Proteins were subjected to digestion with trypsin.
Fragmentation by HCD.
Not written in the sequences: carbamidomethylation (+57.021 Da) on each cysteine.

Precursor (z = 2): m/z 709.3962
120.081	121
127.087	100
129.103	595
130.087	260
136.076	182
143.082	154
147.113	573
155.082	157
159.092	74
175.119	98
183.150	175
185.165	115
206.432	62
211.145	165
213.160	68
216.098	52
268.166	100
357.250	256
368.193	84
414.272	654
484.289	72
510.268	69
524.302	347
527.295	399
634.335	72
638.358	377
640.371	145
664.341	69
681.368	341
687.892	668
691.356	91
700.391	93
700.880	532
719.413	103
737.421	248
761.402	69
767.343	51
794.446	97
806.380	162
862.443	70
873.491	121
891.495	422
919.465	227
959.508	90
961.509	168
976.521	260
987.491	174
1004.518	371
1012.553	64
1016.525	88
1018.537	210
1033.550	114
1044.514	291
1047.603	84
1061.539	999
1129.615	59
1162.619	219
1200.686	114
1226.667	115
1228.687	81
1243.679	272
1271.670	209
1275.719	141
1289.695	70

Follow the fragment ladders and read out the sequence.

Precursor m/z 709.3962 at 2+ works out to 1416.778 Da neutral mass.

Start at 19.018 (water plus a proton) and follow the y series from the C-terminus:
y1 147.113: +128.095 = K
y3 357.250: +210.137 = possibly L/I + P
y4 414.272: +57.022 = G
y6 640.371: +226.099 = possibly E + P
y7 737.421: +97.050 = P
y8 794.446: +57.025 = G
y9 891.495: +97.049 = P
y10 1047.603: +156.108 = R
y11 1162.619: +115.016 = D
y12 1275.719: +113.100 = L/I
From the final y ion to the whole peptide (MH+): 142.07 = perhaps A + A

b series, N-terminal end first, starting from the mass of a proton (1.007):
b ion 143.082: +142.075 = perhaps A + A
b ion 527.295: +384.213 = an unread stretch
b ion 681.368: +154.073 = possibly G + P
b ion 1004.518: +323.150 = possibly H + W
b ion 1061.539: +57.021 = G
b ion 1271.670: +210.131 = possibly L/I + P
What remains between the final b ion and the whole peptide (MH+, less water)? 128.10 = K

So far the sequence reads <gap 142.075>LDRPGP<gap 226.099>G<gap 210.131>K, with masses in place of the unread parts. L = Leu or Ile.

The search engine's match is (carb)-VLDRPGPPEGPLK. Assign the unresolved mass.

142.075: (carb)-V, 142.074 by calculation
226.099: PE, 226.095 by calculation
210.131: PL, 210.137 by calculation
The peptide's calculated mass is 1416.773 Da.

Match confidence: very strong, 99%
Interpreted peaks: 127.087 internal-PG-CO, 129.103 y1-H2O, 130.087 y1-NH3, 143.082 b1, 147.113 y1, 155.082 internal-PG, 183.150 internal-PL-CO, 211.145 internal-PL, 268.166 internal-GPL, 357.250 y3, 414.272 y4, 510.268 b4-NH3, 524.302 y10²⁺, 527.295 b4, 638.358 y12²⁺, 640.371 y6, 664.341 b6-NH3, 681.368 b6, 700.391 precursor-H2O²⁺, 700.880 precursor-NH3²⁺, 719.413 y7-H2O, 737.421 y7, 761.402 b7-NH3, 794.446 y8, 873.491 y9-H2O, 891.495 y9, 976.521 a9, 987.491 b9-NH3, 1004.518 b9, 1033.550 a10, 1044.514 b10-NH3, 1047.603 y10, 1061.539 b10, 1162.619 y11, 1243.679 a12, 1271.670 b12, 1275.719 y12